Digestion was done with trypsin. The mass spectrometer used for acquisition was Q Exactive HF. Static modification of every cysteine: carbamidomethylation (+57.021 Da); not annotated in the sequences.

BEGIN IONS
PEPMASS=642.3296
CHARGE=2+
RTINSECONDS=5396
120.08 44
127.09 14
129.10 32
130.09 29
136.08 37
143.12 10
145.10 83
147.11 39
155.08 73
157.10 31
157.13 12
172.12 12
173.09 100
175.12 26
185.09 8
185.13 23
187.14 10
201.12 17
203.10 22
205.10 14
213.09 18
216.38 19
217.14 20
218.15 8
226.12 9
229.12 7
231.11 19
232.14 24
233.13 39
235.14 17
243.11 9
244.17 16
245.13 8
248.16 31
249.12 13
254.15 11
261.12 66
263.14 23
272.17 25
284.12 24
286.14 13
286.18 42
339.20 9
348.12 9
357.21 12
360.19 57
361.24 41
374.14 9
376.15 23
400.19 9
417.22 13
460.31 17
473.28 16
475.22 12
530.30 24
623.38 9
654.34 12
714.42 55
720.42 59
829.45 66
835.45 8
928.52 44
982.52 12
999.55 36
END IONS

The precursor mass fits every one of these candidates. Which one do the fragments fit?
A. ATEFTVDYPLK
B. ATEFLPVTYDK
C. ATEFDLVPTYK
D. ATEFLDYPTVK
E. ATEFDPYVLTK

ATEFDPYVLTK, labeled E. Matched b and y ions by option: 4 for A, 4 for B, 5 for C, 4 for D and 9 for E.

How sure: 99%
Labelled peaks: F immonium (120.08) | y1-H2O (129.10) | y1-NH3 (130.09) | Y immonium (136.08) | a2 (145.10) | y1 (147.11) | b2-H2O (155.08) | b2 (173.09) | y2 (248.16) | b3-H2O (284.12) | internal PYV (360.19) | y3 (361.24) | internal DPY (376.15) | y4 (460.31) | internal PYVL (473.28) | internal DPYV (475.22) | y5 (623.38) | y6 (720.42) | y7 (835.45) | y8 (982.52)